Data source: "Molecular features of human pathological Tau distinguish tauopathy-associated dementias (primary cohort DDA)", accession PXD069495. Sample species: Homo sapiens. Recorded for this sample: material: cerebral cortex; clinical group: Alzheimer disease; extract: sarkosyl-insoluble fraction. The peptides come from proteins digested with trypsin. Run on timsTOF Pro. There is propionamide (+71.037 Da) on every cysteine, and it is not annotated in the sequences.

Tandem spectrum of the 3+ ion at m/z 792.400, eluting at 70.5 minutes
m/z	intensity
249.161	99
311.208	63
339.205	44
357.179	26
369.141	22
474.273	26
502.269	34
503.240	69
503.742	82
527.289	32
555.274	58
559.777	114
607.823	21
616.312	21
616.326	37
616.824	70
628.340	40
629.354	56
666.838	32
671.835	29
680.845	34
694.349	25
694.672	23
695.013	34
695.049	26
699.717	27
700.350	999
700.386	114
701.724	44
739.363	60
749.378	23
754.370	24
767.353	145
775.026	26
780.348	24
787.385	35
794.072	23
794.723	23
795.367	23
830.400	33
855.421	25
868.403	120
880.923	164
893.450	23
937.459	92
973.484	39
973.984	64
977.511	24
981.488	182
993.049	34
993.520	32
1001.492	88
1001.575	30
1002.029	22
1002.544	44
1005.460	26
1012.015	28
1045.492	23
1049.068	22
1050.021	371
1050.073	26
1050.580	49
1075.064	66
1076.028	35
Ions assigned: y5 (555.274) | y7 +PD (767.353) | y8 +T (868.403) | y9 +L (981.488) | y11(2+) +HI (616.326) | y12(2+) +E (680.845) | y15(2+) +SPD (830.400) | y16(2+) +T (880.923) | y17(2+) +I (937.459) | y19(2+) +GA (1001.492) | y20(2+) +P (1050.021) | y20(3+) (700.350) | b5 (502.269) | y12-H2O(2+) (671.835) | a2 (249.161) | a5 (474.273) | LPGA internal (339.205)
Possible identities:
  YLPGAITSPDEHILTPDSSFSK [high, 99%]
Modified residues: none
Molecular formula: C107H163N25O36
Monoisotopic mass: 2374.1693 Da
Explained intensity: 59%
Cleavages seen: 11 of 21
Protein's organism: Homo sapiens
Neutral mass: 2374.178 Da